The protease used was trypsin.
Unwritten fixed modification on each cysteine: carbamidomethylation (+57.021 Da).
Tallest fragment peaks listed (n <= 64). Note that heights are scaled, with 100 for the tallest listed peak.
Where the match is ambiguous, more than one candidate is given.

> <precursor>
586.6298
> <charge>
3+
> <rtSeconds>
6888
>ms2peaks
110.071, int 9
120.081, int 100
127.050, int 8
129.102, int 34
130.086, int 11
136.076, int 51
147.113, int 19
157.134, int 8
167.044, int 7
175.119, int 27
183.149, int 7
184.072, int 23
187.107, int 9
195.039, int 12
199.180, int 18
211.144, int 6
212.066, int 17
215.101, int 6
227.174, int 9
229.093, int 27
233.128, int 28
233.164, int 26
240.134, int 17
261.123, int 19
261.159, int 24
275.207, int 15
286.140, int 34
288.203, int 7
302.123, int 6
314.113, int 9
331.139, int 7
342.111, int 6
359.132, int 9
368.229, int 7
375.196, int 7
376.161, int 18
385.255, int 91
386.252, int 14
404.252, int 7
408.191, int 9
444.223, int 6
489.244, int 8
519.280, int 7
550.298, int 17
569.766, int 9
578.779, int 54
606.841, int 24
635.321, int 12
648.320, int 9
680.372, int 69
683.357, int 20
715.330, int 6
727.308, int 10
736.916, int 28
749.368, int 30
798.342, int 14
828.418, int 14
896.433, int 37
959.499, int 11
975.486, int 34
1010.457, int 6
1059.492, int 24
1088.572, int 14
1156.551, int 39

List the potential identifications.
1) NNFLLPYFTEDEKK [confident]

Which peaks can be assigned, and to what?
147.113 -> y1; 275.207 -> y2; 404.252 -> y3; 519.280 -> y4; 648.320 -> y5; 749.368 -> y6; 896.433 -> y7; 1059.492 -> y8; 1156.551 -> y9; 578.779 -> y9^2; 635.321 -> y10^2; 229.093 -> b2; 376.161 -> b3; 489.244 -> b4; 129.102 -> y1-H2O; 130.086 -> y1-NH3; 683.357 -> y11-NH3^2; 212.066 -> b2-NH3; 359.132 -> b3-NH3; 183.149 -> LP-CO internal; 199.180 -> LL-CO internal; 211.144 -> LP internal; 227.174 -> LL internal; 233.128 -> PY-CO internal; 233.164 -> FL-CO internal; 261.123 -> PY internal; 261.159 -> FL internal; 408.191 -> PYF internal; 120.081 -> immonium F; 136.076 -> immonium Y

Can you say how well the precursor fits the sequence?
Calculated m/z 586.6297 implies an error of +0.2 ppm.

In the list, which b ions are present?
b2, b3 and b4.

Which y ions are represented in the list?
y1, y2, y3, y4, y5, y6, y7, y8, y9 and y10.

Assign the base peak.
At m/z 120.081 the ion is immonium F, which denotes the immonium ion of phenylalanine.